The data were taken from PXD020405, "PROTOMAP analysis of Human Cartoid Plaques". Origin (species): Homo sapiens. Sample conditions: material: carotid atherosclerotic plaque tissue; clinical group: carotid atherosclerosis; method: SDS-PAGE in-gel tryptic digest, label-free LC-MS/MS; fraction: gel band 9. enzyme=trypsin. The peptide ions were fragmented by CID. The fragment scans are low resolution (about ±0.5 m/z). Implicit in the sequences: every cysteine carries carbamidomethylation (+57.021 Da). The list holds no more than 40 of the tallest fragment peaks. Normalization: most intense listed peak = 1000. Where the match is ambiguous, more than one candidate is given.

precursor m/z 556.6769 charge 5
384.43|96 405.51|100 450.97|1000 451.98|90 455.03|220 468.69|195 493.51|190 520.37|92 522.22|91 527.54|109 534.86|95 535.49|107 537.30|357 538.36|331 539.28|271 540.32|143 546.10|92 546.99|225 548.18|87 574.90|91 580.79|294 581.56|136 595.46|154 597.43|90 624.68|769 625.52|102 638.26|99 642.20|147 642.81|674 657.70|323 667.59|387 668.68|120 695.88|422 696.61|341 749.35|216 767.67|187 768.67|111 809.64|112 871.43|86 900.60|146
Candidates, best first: not identified